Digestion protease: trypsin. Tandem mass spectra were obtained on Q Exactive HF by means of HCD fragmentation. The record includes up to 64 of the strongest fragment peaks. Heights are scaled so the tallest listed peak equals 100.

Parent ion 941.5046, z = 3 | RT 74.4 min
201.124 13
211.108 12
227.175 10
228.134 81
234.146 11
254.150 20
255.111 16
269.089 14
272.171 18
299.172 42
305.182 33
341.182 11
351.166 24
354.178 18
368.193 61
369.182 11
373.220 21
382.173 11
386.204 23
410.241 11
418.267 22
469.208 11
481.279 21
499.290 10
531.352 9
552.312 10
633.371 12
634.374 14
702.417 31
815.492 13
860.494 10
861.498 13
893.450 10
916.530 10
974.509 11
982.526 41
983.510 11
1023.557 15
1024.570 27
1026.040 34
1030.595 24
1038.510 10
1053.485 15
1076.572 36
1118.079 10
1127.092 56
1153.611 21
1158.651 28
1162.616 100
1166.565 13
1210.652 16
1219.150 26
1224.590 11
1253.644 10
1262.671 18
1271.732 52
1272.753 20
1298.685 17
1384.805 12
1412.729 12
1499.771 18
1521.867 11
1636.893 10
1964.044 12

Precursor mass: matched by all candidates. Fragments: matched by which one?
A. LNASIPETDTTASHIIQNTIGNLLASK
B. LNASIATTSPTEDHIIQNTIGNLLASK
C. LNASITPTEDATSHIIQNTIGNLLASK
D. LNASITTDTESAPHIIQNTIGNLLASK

Selected: B, LNASIATTSPTEDHIIQNTIGNLLASK. Matches (b and y ions) = 19 for A, 24 for B, 19 for C and 19 for D.

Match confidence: high, 99%
Ion assignments:
y4-NH3^2: 201.124
b2-NH3: 211.108
II internal: 227.175
b2: 228.134
y2: 234.146
b3: 299.172
y3: 305.182
b4-H2O: 368.193
b4-NH3: 369.182
b4: 386.204
y4: 418.267
b5-H2O: 481.279
b5: 499.290
y5: 531.352
b6-H2O: 552.312
y7: 702.417
y8: 815.492
y18^2: 982.526
y19^2: 1026.040
y10: 1030.595
y20^2: 1076.572
y21-H2O^2: 1118.079
y21^2: 1127.092
y22-H2O^2: 1153.611
y11: 1158.651
y22^2: 1162.616
y23-NH3^2: 1210.652
y23^2: 1219.150
y24^2: 1262.671
y12: 1271.732
y13: 1384.805
y14: 1521.867
y15: 1636.893
y18: 1964.044